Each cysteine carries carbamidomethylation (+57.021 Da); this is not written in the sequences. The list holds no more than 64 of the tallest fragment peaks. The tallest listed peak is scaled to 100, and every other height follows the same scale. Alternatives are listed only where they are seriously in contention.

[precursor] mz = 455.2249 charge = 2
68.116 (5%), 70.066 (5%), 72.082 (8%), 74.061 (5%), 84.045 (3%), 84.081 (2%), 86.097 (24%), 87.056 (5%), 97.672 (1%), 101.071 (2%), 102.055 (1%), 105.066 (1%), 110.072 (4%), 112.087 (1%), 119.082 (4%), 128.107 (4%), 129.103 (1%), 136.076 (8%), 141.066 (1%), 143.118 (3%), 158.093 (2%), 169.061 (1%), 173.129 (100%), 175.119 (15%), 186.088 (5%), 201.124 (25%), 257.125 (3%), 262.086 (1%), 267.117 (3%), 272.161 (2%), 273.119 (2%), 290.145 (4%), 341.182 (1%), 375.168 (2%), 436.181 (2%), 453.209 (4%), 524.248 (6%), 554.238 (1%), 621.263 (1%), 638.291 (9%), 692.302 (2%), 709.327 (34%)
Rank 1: SIANAYDR
How sure: 0.99
Alternative assignments: none close
Chemical formula: C38H60N12O14
Calculated mass: 908.4352 Da
Bonds covered: 6 of 7
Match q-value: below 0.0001
From protein: Uncharacterized protein (LtaPh_3315600, A0A640KQV2)
Position in protein: 70-77
Taxon: Leishmania tarentolae
Peak annotations: 175.119 -> y1, 290.145 -> y2, 453.209 -> y3, 524.248 -> y4, 638.291 -> y5, 709.327 -> y6, 201.124 -> b2, 272.161 -> b3, 158.093 -> y1-17, 273.119 -> y2-17, 436.181 -> y3-17, 621.263 -> y5-17, 692.302 -> y6-17, 173.129 -> a2, 186.088 -> internal AN, 257.125 -> internal ANA, 86.097 -> imm. L/I, 87.056 -> imm. N, 112.087 -> imm. R-17, 136.076 -> imm. Y

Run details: The study covers Leishmania tarentolae and Trypanosoma cruzi cruzi. Proteins precipitated in cold ammonium acetate/methanol, digested with trypsin, analysed by nanoLC-MS/MS on a Q Exactive Plus with EASY-nanoLC 1000, label-free. The digestion used trypsin.